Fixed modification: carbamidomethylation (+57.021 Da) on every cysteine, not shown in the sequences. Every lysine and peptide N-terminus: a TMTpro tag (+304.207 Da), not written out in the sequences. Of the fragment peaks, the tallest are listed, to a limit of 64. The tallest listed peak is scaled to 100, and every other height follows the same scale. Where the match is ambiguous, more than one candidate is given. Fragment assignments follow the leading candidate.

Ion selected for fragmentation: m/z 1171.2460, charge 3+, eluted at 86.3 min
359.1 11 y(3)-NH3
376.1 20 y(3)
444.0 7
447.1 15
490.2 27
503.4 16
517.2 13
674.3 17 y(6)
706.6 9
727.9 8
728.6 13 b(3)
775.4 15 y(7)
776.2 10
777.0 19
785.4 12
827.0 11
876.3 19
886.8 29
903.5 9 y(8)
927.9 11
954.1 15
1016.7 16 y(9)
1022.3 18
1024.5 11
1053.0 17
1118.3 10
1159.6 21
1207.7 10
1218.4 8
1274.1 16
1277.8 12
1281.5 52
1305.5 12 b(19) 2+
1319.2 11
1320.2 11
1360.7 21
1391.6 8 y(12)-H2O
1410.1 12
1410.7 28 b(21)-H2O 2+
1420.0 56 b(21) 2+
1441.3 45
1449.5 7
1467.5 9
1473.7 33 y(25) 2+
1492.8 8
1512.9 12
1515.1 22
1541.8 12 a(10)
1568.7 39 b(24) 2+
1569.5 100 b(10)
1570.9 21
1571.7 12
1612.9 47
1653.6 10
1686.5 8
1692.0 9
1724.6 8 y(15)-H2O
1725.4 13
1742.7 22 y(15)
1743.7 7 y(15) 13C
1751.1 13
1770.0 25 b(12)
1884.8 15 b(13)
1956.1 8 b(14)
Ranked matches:
1. IFYYIDSLSYTVDAFDYDLQTGQISNR, 99%
Chemical formula: C155[13C]7H236N34[15N]2O51
Monoisotopic mass: 3510.7156 Da
Error: +0.2 ppm
Protein match: Regucalcin (Rgn, Q64374)
Position in protein: 164-190
Order not fixed by the main ion series: I1-F2, Y4-Y10, T11-V12, F15-D18, G22-I24, S25-R27

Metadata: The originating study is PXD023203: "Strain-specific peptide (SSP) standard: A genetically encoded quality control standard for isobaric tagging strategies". Taxonomy: Mus musculus. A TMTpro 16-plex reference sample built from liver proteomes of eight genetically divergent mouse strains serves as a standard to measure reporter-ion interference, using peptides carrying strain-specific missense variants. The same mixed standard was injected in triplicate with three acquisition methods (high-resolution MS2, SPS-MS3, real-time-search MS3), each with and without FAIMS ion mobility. Recorded for this sample: material: liver; mixed channels: liver from 8 mouse strains (129S1/SvImJ, A/J, C57BL/6J, CAST/EiJ, NOD/ShiLtJ, NZO/HlLtJ, PWK/PhJ, WSB/EiJ). The proteins had been digested by trypsin. Fragmentation was carried out by CID, with Orbitrap Eclipse as the instrument. Fragment masses are of low resolution, good to about 0.5 m/z.